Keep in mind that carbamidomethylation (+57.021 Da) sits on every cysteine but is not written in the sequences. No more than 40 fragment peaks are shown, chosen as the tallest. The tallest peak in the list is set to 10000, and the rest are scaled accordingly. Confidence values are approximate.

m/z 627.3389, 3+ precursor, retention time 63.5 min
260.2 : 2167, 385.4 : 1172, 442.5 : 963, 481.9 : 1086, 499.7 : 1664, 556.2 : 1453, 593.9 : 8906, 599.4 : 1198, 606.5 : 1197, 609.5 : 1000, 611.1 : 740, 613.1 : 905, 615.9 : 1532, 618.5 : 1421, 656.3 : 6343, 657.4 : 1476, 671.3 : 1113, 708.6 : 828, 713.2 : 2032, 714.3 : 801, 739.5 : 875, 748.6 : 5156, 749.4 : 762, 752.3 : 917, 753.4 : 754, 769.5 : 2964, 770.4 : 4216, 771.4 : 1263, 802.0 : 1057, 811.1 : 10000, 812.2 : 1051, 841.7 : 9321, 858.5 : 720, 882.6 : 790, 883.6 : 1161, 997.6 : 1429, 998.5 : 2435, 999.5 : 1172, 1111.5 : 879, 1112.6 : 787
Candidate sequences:
#1 TPGEASQVIDLLGSHDLK (0.99)
Mods: none | Measured neutral mass: 1878.995 Da | Residues the ladder does not order: G3-E4, S6-Q7, S14-D16, L17-K18
Peak identities: 260.2 is y2, 599.4 is y5, 656.3 is y6, 769.5 is y7, 882.6 is y8, 997.6 is y9, 713.2 is y13(2+), 748.6 is y14(2+), 841.7 is y16(2+), 593.9 is y17(3+), 671.3 is b7, 770.4 is b8, 883.6 is b9, 442.5 is b9(2+), 998.5 is b10, 1111.5 is b11, 613.1 is b12(2+), 811.1 is b16(2+), 739.5 is y14-H2O(2+), 802.0 is b16-H2O(2+), 858.5 is b17-H2O(2+), 385.4 is y7(2+) or b4, 556.2 is y10(2+) or b11(2+), 657.4 is y6 13C, 771.4 is b8 13C, 999.5 is b10 13C

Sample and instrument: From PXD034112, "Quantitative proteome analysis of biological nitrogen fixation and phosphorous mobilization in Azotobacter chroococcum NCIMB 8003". Recorded for this sample: organism: Azotobacter chroococcum; strain: NCIMB 8003; material: cells. The protease here was trypsin. Measured on Orbitrap Fusion (CID). Expect fragment mass errors of up to 0.5 m/z.